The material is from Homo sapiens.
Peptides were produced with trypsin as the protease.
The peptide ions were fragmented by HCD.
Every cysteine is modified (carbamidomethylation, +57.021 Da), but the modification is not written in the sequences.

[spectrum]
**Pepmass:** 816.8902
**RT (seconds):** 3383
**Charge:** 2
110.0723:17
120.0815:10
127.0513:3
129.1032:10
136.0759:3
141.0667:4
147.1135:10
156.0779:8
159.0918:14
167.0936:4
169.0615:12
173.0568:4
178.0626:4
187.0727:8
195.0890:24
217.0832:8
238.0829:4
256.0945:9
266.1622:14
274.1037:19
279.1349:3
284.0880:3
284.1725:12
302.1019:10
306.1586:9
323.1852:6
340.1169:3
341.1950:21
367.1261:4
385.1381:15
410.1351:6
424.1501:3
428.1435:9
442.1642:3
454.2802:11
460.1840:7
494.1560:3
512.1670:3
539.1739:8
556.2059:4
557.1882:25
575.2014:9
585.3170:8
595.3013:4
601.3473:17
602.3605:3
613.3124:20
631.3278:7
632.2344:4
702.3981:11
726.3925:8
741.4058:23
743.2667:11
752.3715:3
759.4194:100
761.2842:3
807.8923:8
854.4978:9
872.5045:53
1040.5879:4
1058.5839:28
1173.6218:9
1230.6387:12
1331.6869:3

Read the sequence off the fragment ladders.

Since the precursor at m/z 816.8902 has charge 2+, its neutral mass is 1631.766 Da.

y ladder, starting at 19.018 for water plus a proton, read from the C-terminus:
y1 147.1135: +128.0957 = K
y2 284.1725: +137.0590 = H
y3 341.1950: +57.0225 = G
y4 454.2802: +113.0852 = L/I
y5 601.3473: +147.0671 = F
y6 702.3981: +101.0508 = T
y7 759.4194: +57.0213 = G
y8 872.5045: +113.0851 = L/I
y9 1058.5839: +186.0794 = W
y10 1173.6218: +115.0379 = D
y11 1230.6387: +57.0169 = G
y12 1331.6869: +101.0482 = T
From: last y ion; to: whole peptide (MH+); difference: 301.09 = a gap that this step does not resolve

The b series is read from the N-terminus and starts from a proton (1.007):
b ion 187.0727: +186.0654 = a gap that may be W, or A + D, or E + G (this step gives no order)
b ion 302.1019: +115.0292 = D
b ion 575.2014: +273.0995 = a gap that may be C(+57.02) + L/I, or S + W (this step gives no order)
b ion 761.2842: +186.0828 = W

Together the steps give [186.0654 Da]DTGDWLGTFLGHK, with each open stretch written as its mass. L is written for L/I.

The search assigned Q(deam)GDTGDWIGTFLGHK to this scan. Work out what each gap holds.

Q(deam)G accounts for the 186.0654 gap (calc. 186.064).
The whole peptide comes to 1631.758 Da, against 1631.766 measured.

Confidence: 99%
Fragment annotation: 147.1135 -> y1; 284.1725 -> y2; 341.1950 -> y3; 454.2802 -> y4; 601.3473 -> y5; 702.3981 -> y6; 759.4194 -> y7; 872.5045 -> y8; 1058.5839 -> y9; 1173.6218 -> y10; 1230.6387 -> y11; 1331.6869 -> y12; 752.3715 -> y14²⁺; 187.0727 -> b2; 302.1019 -> b3; 575.2014 -> b6; 761.2842 -> b7; 129.1032 -> y1-H2O; 266.1622 -> y2-H2O; 323.1852 -> y3-H2O; 741.4058 -> y7-H2O; 854.4978 -> y8-H2O; 1040.5879 -> y9-H2O; 169.0615 -> b2-H2O; 284.0880 -> b3-H2O; 385.1381 -> b4-H2O; 442.1642 -> b5-H2O; 557.1882 -> b6-H2O; 743.2667 -> b7-H2O; 274.1037 -> a3; 807.8923 -> p-H2O²⁺; 167.0936 -> int(GH-CO); 173.0568 -> int(GD); 195.0890 -> int(GH); 217.0832 -> int(DT); 460.1840 -> int(TGDW); 110.0723 -> immonium H; 120.0815 -> immonium F; 159.0918 -> immonium W